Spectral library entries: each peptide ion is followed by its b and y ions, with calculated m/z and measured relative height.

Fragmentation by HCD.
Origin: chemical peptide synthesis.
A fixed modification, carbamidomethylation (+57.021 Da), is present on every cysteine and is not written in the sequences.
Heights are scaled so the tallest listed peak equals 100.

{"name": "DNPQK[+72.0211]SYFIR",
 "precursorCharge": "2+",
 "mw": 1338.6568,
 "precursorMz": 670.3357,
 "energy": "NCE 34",
 "mass_to_charge": [175.1190, 230.0771, 288.2030, 327.1299, 435.2714, 455.1885, 555.8007, 598.3348, 685.3668, 885.4828, 1013.5414, 1110.5942],
 "rel": [100, 28, 24, 9, 19, 5, 17, 16, 64, 48, 18, 10],
 "assignment": ["y(1)", "b(2)", "y(2)", "b(3)", "y(3)", "b(4)", "y(8)²⁺", "y(4)", "y(5)", "y(6)", "y(7)", "y(8)"]}

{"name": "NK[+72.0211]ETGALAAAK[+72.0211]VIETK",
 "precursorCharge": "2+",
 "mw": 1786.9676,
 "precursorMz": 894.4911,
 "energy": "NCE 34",
 "mass_to_charge": [147.1128, 248.1605, 315.1663, 377.2031, 444.2089, 490.2871, 545.2566, 589.3555, 602.2780, 673.3151, 786.3992, 789.4716, 860.5088, 931.5459, 1002.5830, 1115.6670, 1186.7042, 1199.6266, 1243.7256, 1344.7733, 1473.8159],
 "rel": [17, 27, 100, 11, 31, 23, 5, 16, 4, 5, 4, 13, 21, 22, 28, 21, 6, 11, 22, 16, 17],
 "assignment": ["y(1)", "y(2)", "b(2)", "y(3)", "b(3)", "y(4)", "b(4)", "y(5)", "b(5)", "b(6)", "b(7)", "y(6)", "y(7)", "y(8)", "y(9)", "y(10)", "y(11)", "b(11)", "y(12)", "y(13)", "y(14)"]}

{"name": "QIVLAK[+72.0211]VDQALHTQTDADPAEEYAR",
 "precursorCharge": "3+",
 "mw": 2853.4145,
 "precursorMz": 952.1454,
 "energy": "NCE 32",
 "mass_to_charge": [175.1190, 242.1499, 246.1561, 341.2183, 409.2194, 418.2009, 454.3024, 525.3395, 538.2620, 667.3046, 725.4556, 738.3417, 802.3528, 824.5240, 835.3945, 858.8948, 859.9754, 917.4889, 950.4214, 953.0074, 958.4427, 1015.9561, 1021.4585, 1065.4904, 1094.5659, 1136.4855, 1138.6466, 1165.5483, 1201.0669, 1237.5331, 1257.6090, 1307.1432, 1365.5917, 1466.6394, 1603.6984, 1716.7823, 1915.8781],
 "rel": [19, 76, 5, 50, 16, 5, 4, 6, 4, 7, 3, 5, 10, 3, 100, 1, 3, 1, 21, 11, 5, 8, 11, 35, 1, 1, 2, 23, 48, 14, 31, 12, 10, 20, 21, 8, 1],
 "assignment": ["y(1)", "b(2)", "y(2)", "b(3)", "y(3)", "y(7)²⁺", "b(4)", "b(5)", "y(4)", "y(5)", "b(6)", "y(6)", "y(14)²⁺", "b(7)", "y(7)", "y(15)²⁺", "b(15)²⁺", "b(16)²⁺", "y(8)", "b(17)²⁺", "y(17)²⁺", "y(18)²⁺", "y(9)", "y(19)²⁺", "b(20)²⁺", "y(10)", "b(10)", "y(20)²⁺", "y(21)²⁺", "y(11)", "y(22)²⁺", "y(23)²⁺", "y(12)", "y(13)", "y(14)", "y(15)", "y(17)"]}

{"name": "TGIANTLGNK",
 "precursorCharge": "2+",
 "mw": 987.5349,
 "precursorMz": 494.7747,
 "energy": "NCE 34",
 "mass_to_charge": [147.1128, 159.0764, 261.1557, 272.1605, 318.1772, 343.1976, 415.7402, 431.2613, 457.2405, 532.3090, 646.3519, 717.3890, 830.4730, 887.4945],
 "rel": [11, 20, 8, 17, 29, 2, 1, 15, 2, 17, 35, 100, 14, 15],
 "assignment": ["y(1)", "b(2)", "y(2)", "b(3)", "y(3)", "b(4)", "y(8)²⁺", "y(4)", "b(5)", "y(5)", "y(6)", "y(7)", "y(8)", "y(9)"]}

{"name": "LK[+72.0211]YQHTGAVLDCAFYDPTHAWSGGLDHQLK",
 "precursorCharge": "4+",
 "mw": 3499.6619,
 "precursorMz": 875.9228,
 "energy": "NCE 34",
 "mass_to_charge": [147.1128, 260.1969, 314.2074, 388.2554, 450.7323, 486.2509, 516.2635, 525.3143, 535.7851, 649.8406, 674.8415, 725.3653, 742.3882, 773.8917, 831.4052, 843.4359, 867.4683, 900.4574, 912.9368, 954.5003, 971.4945, 977.9538, 986.4710, 1021.9896, 1070.5629, 1140.5796, 1183.6470, 1211.6167, 1298.6740, 1546.7761],
 "rel": [41, 21, 61, 15, 14, 65, 16, 55, 39, 26, 21, 16, 16, 97, 38, 14, 31, 16, 48, 50, 100, 12, 59, 38, 91, 53, 21, 41, 25, 24],
 "assignment": ["y(1)", "y(2)", "b(2)", "y(3)", "b(7)²⁺", "b(8)²⁺", "y(14)³⁺", "y(4)", "b(9)²⁺", "b(11)²⁺", "y(12)²⁺", "y(13)²⁺", "b(5)", "y(14)²⁺", "y(15)²⁺", "b(6)", "y(8)", "b(7)", "y(16)²⁺", "y(9)", "b(8)", "b(16)²⁺", "y(17)²⁺", "y(18)²⁺", "b(9)", "y(10)", "b(10)", "y(11)", "b(11)", "y(14)"]}

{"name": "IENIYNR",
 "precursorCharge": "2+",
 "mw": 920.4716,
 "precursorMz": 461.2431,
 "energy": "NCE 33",
 "mass_to_charge": [175.1190, 243.1339, 283.1583, 289.1619, 357.1768, 452.2252, 470.2609, 565.3093, 679.3522, 808.3948],
 "rel": [21, 25, 1, 9, 11, 36, 1, 18, 100, 58],
 "assignment": ["y(1)", "b(2)", "y(4)²⁺", "y(2)", "b(3)", "y(3)", "b(4)", "y(4)", "y(5)", "y(6)"]}

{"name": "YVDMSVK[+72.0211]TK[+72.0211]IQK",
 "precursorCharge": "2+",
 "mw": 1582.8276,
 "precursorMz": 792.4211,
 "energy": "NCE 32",
 "mass_to_charge": [147.1128, 263.1390, 275.1714, 378.1660, 388.2554, 448.2151, 494.8055, 509.2065, 538.3215, 588.3715, 596.2385, 603.8417, 689.4192, 695.3069, 889.5353, 988.6037, 996.4706, 1075.6357, 1206.6763, 1321.7031, 1420.7716],
 "rel": [23, 44, 13, 100, 15, 1, 7, 6, 3, 21, 8, 1, 39, 2, 47, 15, 1, 46, 13, 48, 2],
 "assignment": ["y(1)", "b(2)", "y(2)", "b(3)", "y(3)", "b(7)²⁺", "y(7)²⁺", "b(4)", "y(8)²⁺", "y(4)", "b(5)", "y(9)²⁺", "y(5)", "b(6)", "y(6)", "y(7)", "b(8)", "y(8)", "y(9)", "y(10)", "y(11)"]}

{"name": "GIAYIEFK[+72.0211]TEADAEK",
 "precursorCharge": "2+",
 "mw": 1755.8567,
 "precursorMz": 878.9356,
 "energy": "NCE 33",
 "mass_to_charge": [147.1128, 171.1128, 242.1499, 276.1554, 347.1925, 405.2133, 462.2195, 482.2351, 518.2973, 533.2566, 662.2991, 763.3469, 963.4630, 1110.5314, 1239.5740, 1352.6580, 1515.7213, 1586.7584],
 "rel": [29, 63, 100, 8, 22, 28, 25, 3, 11, 38, 23, 59, 39, 54, 87, 44, 8, 6],
 "assignment": ["y(1)", "b(2)", "b(3)", "y(2)", "y(3)", "b(4)", "y(4)", "y(8)²⁺", "b(5)", "y(5)", "y(6)", "y(7)", "y(8)", "y(9)", "y(10)", "y(11)", "y(12)", "y(13)"]}